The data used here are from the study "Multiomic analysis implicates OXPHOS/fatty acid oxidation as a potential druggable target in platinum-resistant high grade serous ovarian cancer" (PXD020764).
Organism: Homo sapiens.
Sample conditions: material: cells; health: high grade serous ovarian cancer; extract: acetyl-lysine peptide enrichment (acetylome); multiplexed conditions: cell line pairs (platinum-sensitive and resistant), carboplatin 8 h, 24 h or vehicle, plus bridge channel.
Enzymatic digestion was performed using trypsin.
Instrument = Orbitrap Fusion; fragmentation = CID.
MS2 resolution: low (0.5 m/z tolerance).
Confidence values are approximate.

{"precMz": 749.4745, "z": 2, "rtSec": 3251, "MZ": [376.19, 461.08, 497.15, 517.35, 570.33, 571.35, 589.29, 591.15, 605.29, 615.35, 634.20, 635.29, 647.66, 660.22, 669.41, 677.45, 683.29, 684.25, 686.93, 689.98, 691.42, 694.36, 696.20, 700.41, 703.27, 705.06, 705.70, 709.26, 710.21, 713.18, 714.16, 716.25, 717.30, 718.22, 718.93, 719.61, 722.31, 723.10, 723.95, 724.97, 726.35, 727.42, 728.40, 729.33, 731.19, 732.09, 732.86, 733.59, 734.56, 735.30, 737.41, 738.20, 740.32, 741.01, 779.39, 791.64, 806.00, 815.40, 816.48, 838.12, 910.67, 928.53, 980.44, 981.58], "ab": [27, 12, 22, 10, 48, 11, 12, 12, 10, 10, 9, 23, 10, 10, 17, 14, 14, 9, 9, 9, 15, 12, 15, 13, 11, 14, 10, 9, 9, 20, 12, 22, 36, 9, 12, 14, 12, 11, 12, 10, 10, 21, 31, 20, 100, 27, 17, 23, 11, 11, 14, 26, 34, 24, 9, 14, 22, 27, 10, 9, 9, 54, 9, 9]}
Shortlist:
1) [TMT6plex]-TGTVGK[Acetyl]LPPK[TMT6plex] (prob. 0.90)
Mass error: +0.8 ppm | Matched intensity: 21% | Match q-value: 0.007 | Protein match: Kanadaptin (SLC4A1AP, Q9BWU0) | Protein's organism: Homo sapiens | Order not shown by the fragments: T1-V4, G5-K6
Peak assignments:
- 928.53: b(7)
- 570.33: y(3)
- 740.32: prec-H2O 2+
- 376.19: y(1)
- 815.40: b(6)
- 683.29: y(4)
- 571.35: y(3) isotope
- 816.48: b(6) isotope
- 910.67: y(6)